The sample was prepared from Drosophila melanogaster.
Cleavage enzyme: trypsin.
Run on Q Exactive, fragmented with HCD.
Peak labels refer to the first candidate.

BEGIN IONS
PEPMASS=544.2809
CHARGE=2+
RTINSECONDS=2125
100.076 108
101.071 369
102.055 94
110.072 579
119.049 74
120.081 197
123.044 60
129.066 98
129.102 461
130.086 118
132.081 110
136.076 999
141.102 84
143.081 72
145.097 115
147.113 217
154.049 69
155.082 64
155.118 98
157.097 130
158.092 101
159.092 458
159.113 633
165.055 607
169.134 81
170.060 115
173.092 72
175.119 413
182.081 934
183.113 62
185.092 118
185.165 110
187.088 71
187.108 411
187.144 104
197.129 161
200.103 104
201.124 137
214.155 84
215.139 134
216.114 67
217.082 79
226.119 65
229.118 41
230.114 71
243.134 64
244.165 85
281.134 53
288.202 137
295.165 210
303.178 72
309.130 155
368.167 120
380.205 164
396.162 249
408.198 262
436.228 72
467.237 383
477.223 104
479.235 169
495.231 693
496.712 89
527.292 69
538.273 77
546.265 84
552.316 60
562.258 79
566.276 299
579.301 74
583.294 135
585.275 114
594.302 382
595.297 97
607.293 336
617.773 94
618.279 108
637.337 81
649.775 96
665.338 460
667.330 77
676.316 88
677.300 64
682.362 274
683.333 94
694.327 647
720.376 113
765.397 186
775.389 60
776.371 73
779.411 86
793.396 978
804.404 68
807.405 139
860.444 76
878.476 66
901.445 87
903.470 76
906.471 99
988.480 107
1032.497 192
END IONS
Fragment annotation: imm. Q (101.071) | imm. H (110.072) | imm. Y (136.076) | a2 (159.113) | y1 (182.081) | b2 (187.108) | b3-18 (226.119) | y2 (295.165) | int(GGGH) (309.130) | int(HVAQ) (436.228) | a6 (467.237) | b6-18 (477.223) | b6 (495.231) | b7 (594.302) | a8 (637.337) | b8 (665.338) | a9 (765.397) | b9-18 (775.389) | b9-17 (776.371) | b9 (793.396) | y9 (901.445) | b10 (906.471) | y10 (988.480)
Top hit: VSGGGHVAQIY
Confidence: high
Monoisotopic mass: 1086.5458 Da; Bond coverage: 7 of 10; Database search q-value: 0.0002; Specificity: one end was not made by the enzyme